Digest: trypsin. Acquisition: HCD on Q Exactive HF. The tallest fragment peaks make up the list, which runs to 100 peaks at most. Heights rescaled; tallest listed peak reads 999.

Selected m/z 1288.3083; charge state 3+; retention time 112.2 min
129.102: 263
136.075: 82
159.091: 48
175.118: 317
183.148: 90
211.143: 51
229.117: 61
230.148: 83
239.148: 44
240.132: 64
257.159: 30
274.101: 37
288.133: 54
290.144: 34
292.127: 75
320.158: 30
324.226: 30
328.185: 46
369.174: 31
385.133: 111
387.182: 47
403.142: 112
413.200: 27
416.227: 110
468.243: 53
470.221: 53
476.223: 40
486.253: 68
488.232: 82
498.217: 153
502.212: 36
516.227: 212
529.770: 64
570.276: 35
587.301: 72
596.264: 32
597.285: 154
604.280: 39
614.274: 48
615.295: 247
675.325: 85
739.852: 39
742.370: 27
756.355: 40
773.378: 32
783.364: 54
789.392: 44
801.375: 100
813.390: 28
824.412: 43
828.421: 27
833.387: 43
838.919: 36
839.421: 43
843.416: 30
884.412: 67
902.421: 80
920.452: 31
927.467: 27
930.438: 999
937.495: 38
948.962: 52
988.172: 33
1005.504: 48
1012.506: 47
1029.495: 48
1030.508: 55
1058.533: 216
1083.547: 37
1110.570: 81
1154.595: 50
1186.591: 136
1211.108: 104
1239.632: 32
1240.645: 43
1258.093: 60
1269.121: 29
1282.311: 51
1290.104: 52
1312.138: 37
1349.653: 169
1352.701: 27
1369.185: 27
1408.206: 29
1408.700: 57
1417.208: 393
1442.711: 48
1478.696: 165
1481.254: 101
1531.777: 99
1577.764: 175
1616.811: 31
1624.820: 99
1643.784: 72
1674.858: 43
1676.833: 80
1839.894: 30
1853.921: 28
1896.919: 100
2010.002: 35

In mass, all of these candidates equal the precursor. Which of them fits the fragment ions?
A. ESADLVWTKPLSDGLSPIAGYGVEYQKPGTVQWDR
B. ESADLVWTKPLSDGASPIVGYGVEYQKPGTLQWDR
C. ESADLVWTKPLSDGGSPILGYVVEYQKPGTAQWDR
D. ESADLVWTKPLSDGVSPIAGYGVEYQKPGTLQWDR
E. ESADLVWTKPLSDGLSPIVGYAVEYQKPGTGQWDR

Choice C, ESADLVWTKPLSDGGSPILGYVVEYQKPGTAQWDR.

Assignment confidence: 99%
Marked peaks: imm Y at 136.075, imm W at 159.091, y1 at 175.118, int. PL-CO at 183.148, int. PL at 211.143, int. DL at 229.117, int. TK at 230.148, int. QK at 257.159, int. SAD at 274.101, int. WT at 288.133, y2 at 290.144, int. YQ at 292.127, int. GYV at 320.158, int. PIL at 324.226, int. DLV at 328.185, b4-H2O at 385.133, b4 at 403.142, int. PLSD at 413.200, int. WTK at 416.227, int. PLSDG at 470.221, y3 at 476.223, a5 at 488.232, b5-H2O at 498.217, b5 at 516.227, y9++ at 529.770, a6 at 587.301, b6-H2O at 597.285, y4 at 604.280, b6 at 615.295, y5 at 675.325, y12++ at 739.852, a7 at 773.378, b7-H2O at 783.364, y13++ at 789.392, b7 at 801.375, b16-H2O++ at 813.390, y7 at 833.387, y14++ at 838.919, y14++ isotope at 839.421, b8-H2O at 884.412, b8 at 902.421, y15++ at 920.452, b18++ at 927.467, y8 at 930.438, y16++ at 948.962, y17++ at 1005.504, b9 at 1030.508, y9 at 1058.533, y19++ at 1110.570, y10 at 1186.591, y22++ at 1211.108, b11 at 1240.645, precursor-H2O+++ at 1282.311, y24++ at 1312.138, y11 at 1349.653, y26-H2O++ at 1408.206, y26-NH3++ at 1408.700, y26++ at 1417.208, b13 at 1442.711, y12 at 1478.696, y27++ at 1481.254, y28++ at 1531.777, y13 at 1577.764, y29++ at 1624.820, b16 at 1643.784, y14 at 1676.833, y15 at 1839.894, b18 at 1853.921, y16 at 1896.919, y17 at 2010.002